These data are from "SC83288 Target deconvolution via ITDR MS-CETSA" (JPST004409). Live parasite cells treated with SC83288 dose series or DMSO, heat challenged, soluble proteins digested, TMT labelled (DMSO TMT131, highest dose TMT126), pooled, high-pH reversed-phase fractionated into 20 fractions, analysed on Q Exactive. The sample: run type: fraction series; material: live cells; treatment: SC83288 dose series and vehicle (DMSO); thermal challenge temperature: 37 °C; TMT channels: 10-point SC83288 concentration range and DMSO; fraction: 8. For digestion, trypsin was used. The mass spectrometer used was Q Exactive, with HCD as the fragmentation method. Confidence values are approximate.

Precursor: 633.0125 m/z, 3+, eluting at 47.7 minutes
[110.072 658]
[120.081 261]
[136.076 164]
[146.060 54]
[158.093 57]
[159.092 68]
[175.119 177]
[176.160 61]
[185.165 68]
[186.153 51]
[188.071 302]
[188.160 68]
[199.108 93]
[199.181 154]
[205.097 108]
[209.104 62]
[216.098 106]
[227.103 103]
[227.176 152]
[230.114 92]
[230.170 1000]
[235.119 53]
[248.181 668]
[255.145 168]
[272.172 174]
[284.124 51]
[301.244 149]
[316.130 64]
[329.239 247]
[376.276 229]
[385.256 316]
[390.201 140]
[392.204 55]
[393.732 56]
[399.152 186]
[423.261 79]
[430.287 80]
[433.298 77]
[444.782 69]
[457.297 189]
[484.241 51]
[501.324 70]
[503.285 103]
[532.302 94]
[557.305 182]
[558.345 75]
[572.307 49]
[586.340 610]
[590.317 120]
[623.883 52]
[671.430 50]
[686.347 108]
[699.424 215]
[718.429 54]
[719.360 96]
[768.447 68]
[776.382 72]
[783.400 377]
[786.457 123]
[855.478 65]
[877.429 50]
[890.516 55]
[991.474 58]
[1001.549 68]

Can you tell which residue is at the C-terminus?
Arginine, written R.

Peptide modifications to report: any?
Yes. The peptide carries the following: a TMT 6/10/11-plex tag on the N-terminus.

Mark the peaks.
175.119,y1 +R
272.172,y2 +P
385.256,y3 +I
557.305,y5 +GD
686.347,y6 +E
783.400,y7 +P
392.204,y7++
329.239,b1 +[+229.1629]-V
457.297,b2 +Q
586.340,b3 +E
699.424,b4 +L
786.457,b5 +S
1001.549,b7 +SQ
158.093,y1-NH3
255.145,y2-NH3
776.382,y14-NH3++
768.447,b5-H2O
855.478,b6-H2O
301.244,a1
558.345,a3
671.430,a4
284.124,internal PEG
399.152,internal PEGD
230.170,cleaved tag

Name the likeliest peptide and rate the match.
1. [+229.1629]-VQELSSQLPEGDIPR | 0.99

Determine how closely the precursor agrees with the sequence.
Since the calculated m/z is 633.0125, the error works out to +0.1 ppm.